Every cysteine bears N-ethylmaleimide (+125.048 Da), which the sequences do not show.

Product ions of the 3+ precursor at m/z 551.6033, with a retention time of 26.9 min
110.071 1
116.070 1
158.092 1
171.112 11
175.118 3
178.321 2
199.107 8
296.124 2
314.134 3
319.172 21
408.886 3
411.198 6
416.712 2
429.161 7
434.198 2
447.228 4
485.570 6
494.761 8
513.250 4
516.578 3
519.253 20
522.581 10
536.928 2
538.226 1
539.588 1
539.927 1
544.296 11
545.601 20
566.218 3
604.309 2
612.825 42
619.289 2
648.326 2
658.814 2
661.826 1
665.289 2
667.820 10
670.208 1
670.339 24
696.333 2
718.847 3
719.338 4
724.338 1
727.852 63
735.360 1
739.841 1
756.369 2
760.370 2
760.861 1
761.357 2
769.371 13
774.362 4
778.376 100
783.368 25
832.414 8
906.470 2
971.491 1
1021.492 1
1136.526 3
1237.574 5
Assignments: 175.118 = y1; 319.172 = y3; 434.198 = y4; 648.326 = y6; 735.360 = y7; 832.414 = y8; 416.712 = y8++; 494.761 = y9++; 544.296 = y10++; 612.825 = y11++; 670.339 = y12++; 447.228 = y12+++; 727.852 = y13++; 485.570 = y13+++; 778.376 = y14++; 519.253 = y14+++; 199.107 = b2; 314.134 = b3; 429.161 = b4; 566.218 = b5; 665.289 = b6; 411.198 = b7++; 667.820 = b12++; 696.333 = b13++; 739.841 = b14++; 158.092 = y1-NH3; 971.491 = y9-NH3; 604.309 = y11-NH3++; 661.826 = y12-NH3++; 718.847 = y13-H2O++; 719.338 = y13-NH3++; 769.371 = y14-H2O++; 296.124 = b3-H2O; 658.814 = b12-H2O++; 171.112 = a2; 538.226 = a5; 545.601 = precursor-H2O+++; 110.071 = imm. H
Top hit: PTDDHVRPSTLDGSR - 99%
Mods: none; Chemical formula: C67H109N23O26; Calculated mass: 1651.7914 Da; Precursor error: -2.0 ppm; Matched intensity: 85%; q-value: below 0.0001; Precursor neutral mass: 1651.788 Da; Stretches of unproven order: T10-L11

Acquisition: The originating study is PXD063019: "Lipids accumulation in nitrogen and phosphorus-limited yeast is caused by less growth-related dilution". Organisms in this study: Yarrowia lipolytica and Rhodotorula toruloides. Experimental condition: strain: IFO0880; material: cells; method: label-free data-dependent acquisition, Orbitrap Fusion Lumos. Enzyme used for proteolysis: trypsin. These are HCD spectra.